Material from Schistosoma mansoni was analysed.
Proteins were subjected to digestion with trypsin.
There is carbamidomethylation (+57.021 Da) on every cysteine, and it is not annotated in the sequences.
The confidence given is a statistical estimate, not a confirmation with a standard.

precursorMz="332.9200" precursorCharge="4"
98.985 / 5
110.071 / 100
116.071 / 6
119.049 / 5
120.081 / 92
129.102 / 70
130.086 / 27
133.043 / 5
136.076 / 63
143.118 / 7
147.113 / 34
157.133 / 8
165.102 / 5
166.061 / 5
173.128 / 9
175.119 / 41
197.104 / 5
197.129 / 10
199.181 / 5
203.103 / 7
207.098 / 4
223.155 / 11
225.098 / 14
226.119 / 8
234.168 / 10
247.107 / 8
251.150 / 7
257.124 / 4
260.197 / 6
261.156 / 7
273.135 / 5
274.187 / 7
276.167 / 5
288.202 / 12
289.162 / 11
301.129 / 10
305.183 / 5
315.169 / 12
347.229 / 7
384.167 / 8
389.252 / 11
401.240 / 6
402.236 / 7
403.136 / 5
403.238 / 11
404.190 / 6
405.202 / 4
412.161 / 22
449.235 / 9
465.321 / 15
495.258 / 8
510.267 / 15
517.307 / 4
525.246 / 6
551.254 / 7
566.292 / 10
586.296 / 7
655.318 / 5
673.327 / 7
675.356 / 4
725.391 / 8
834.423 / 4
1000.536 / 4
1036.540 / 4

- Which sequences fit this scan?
  1. EYHLLSHSTNK | confident, 99%

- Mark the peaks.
  - 147.113: y1
- 261.156: y2
- 449.235: y4
- 586.296: y5
- 673.327: y6
- 129.102: y1-18
- 130.086: y1-17
- 655.318: y6-18
- 510.267: y9-17(2+)
- 412.161: b3-18
- 525.246: b4-18
- 110.071: imm. H
- 136.076: imm. Y

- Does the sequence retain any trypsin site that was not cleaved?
  There are none.

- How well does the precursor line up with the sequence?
  Calculated m/z: 332.9203; error: -0.9 ppm.

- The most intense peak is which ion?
  m/z 110.071 = imm. H; the immonium ion of histidine.